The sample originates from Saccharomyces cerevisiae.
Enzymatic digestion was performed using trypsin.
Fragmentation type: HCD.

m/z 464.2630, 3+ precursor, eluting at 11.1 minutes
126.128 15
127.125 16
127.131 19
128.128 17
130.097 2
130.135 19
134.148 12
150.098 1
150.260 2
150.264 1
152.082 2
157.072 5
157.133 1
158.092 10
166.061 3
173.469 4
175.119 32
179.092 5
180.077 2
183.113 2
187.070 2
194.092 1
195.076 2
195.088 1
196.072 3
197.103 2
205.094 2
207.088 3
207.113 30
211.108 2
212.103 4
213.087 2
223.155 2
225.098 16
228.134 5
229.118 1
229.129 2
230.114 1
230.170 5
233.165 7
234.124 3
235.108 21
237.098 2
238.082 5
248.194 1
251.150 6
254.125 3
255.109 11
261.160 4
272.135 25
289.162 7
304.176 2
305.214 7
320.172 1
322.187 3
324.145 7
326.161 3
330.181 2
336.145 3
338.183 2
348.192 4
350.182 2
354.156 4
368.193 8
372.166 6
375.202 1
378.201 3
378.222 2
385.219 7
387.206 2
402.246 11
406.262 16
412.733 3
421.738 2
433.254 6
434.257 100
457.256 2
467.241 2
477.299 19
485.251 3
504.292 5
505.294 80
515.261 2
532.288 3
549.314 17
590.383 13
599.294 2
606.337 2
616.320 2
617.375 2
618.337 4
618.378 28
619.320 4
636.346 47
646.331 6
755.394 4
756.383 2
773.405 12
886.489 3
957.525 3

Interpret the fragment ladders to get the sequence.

The precursor, m/z 464.2630 with charge state 3+, has neutral mass 1389.767 Da.

With water plus a proton (19.018) as the starting point, the y ladder from the C-terminus reads:
y1 175.119: +156.101 = R
y2 289.162: +114.043 = N
y3 402.246: +113.084 = L/I
y4 549.314: +147.068 = F
y5 636.346: +87.032 = S
y6 773.405: +137.059 = H
y7 886.489: +113.084 = L/I
y8 957.525: +71.036 = A
Delta (MH+ - last y): 433.25 = E with the terminal +304.21

For the b series, read from the N-terminus and start from a proton (1.007):
b1 434.257: +433.250 = E with the terminal +304.21
b2 505.294: +71.037 = A
b3 618.378: +113.084 = L/I

Spectrum assigned to [iTRAQ8plex]-EALHSFLNR (calc. 1389.767 Da). Note that the steps do not separate L from I.

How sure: secure
Labelled peaks: 158.092 = y1-NH3 | 175.119 = y1 | 197.103 = int(HS-CO) | 207.088 = int(HS-H2O) | 207.113 = int(SF-CO) | 223.155 = int(LH-CO) | 225.098 = int(HS) | 228.134 = int(LN) | 233.165 = int(FL-CO) | 235.108 = int(SF) | 251.150 = int(LH) | 261.160 = int(FL) | 272.135 = y2-NH3 | 289.162 = y2 | 305.214 = intact tag | 320.172 = int(LHS-H2O) | 322.187 = int(ALH) | 330.181 = int(SFL-H2O) | 338.183 = int(LHS) | 348.192 = int(SFL) | 354.156 = int(HSF-H2O) | 372.166 = int(HSF) | 375.202 = int(FLN) | 378.201 = y6-H2O^2+ | 378.222 = b4^2+ | 385.219 = y3-NH3 | 387.206 = y6^2+ | 402.246 = y3 | 406.262 = a1 | 412.733 = b5-H2O^2+ | 421.738 = b5^2+ | 434.257 = b1 | 477.299 = a2 | 485.251 = int(LHSF) | 505.294 = b2 | 532.288 = y4-NH3 | 549.314 = y4 | 590.383 = a3 | 618.337 = y5-H2O | 618.378 = b3 | 619.320 = y5-NH3 | 636.346 = y5 | 755.394 = y6-H2O | 756.383 = y6-NH3 | 773.405 = y6 | 886.489 = y7 | 957.525 = y8